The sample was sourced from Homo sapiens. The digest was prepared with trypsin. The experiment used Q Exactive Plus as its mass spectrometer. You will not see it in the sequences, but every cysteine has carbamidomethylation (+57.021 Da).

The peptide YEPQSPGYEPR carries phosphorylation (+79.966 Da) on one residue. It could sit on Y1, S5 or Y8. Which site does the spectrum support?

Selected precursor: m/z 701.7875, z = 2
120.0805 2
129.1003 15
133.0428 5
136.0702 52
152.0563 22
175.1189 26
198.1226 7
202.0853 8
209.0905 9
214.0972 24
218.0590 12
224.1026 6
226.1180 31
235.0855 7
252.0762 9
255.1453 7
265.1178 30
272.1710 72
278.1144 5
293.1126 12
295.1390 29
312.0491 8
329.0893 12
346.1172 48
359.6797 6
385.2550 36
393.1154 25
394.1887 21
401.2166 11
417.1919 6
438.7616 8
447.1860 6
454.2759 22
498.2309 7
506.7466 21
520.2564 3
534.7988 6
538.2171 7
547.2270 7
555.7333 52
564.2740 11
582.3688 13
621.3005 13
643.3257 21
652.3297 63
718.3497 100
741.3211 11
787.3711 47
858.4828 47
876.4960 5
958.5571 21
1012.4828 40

YEPQS(ph)PGYEPR, modified at S5. Judged by y4 at 564.2740, y5 at 621.3005 and y6 at 718.3497, the fit is to S5 and not to Y8. Compatible with b2 at 293.1126 and y9²⁺ at 555.7333: S5. Not compatible: Y1.

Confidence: 0.99
Peak identities: y6 = 718.3497; y2 = 272.1710; y9²⁺ = 555.7333; y7-H3PO4 = 787.3711; y9-H3PO4 = 1012.4828; int PQ = 226.1180; a2 = 265.1178; y1 = 175.1189; int PQS(ph) = 393.1154; y7-H3PO4²⁺ = 394.1887; y9-H3PO4²⁺ = 506.7466; y5 = 621.3005; b2 = 293.1126; y3 = 401.2166; y4 = 564.2740; b7-H3PO4 = 741.3211; y2-NH3 = 255.1453; int PQ-CO = 198.1226; y9-NH3²⁺ = 547.2270; int PGYE = 447.1860; y6²⁺ = 359.6797